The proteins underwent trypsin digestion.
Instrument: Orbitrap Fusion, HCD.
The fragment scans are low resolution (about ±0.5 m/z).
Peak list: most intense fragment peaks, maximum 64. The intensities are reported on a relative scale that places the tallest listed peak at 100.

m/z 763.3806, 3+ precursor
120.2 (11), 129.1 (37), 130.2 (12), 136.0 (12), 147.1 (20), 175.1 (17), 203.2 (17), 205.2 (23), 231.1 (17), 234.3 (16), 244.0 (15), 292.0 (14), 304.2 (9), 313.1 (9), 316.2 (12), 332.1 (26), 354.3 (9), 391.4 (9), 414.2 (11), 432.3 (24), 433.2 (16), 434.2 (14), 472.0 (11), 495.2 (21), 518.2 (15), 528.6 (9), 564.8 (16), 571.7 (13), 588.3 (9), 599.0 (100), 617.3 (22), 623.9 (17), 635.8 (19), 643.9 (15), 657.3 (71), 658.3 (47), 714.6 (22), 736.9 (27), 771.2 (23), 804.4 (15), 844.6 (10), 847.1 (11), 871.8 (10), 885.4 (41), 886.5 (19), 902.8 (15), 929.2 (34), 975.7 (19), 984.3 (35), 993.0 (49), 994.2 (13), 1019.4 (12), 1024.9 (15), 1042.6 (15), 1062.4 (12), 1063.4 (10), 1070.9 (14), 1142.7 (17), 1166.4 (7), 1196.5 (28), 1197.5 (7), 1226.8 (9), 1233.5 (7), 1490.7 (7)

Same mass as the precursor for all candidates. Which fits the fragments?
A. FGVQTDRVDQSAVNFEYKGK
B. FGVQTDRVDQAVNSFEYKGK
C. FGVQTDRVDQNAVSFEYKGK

FGVQTDRVDQSAVNFEYKGK, candidate A. How many b and y ions match? 22 for A, 17 for B and 17 for C.

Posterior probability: 99%
Matched peaks:
- 147.1: y1
- 332.1: y3
- 495.2: y4
- 771.2: y6
- 885.4: y7
- 984.3: y8
- 528.6: y9++
- 1142.7: y10
- 571.7: y10++
- 635.8: y11++
- 929.2: y16++
- 993.0: y17++
- 1042.6: y18++
- 1070.9: y19++
- 205.2: b2
- 304.2: b3
- 432.3: b4
- 804.4: b7
- 1233.5: b11
- 617.3: b11++
- 129.1: y1-H2O
- 414.2: b4-H2O
- 564.8: b10-H2O++
- 643.9: b12-H2O++
- 120.2: immonium F
- 136.0: immonium Y
- 886.5: y7 M+1